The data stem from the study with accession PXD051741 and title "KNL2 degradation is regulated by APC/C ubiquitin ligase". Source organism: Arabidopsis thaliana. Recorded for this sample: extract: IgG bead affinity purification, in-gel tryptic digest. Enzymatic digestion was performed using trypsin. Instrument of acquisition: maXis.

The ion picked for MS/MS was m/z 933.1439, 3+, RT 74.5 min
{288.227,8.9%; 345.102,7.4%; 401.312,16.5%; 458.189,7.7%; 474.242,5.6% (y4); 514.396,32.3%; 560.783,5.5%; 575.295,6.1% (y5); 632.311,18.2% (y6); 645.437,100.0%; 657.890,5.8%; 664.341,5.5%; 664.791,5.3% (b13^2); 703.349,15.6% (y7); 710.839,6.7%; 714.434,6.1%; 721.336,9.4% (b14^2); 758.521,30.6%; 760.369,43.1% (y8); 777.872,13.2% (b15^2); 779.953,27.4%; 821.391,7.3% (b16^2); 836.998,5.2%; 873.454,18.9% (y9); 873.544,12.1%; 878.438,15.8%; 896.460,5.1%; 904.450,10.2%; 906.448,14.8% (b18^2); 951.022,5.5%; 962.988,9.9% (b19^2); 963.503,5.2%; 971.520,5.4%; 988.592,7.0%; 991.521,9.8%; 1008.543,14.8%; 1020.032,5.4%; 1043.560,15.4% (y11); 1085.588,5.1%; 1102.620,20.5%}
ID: LSHDTDSEVAMAAIISLGLIGAGTNNAR
Probability: 90%
Modifications: none
Calculated monoisotopic mass: 2796.4076 Da
Mass error: +0.8 ppm
Intensity explained: 32%
Backbone bonds with an ion: 12 of 27
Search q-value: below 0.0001
Neutral mass: 2796.410 Da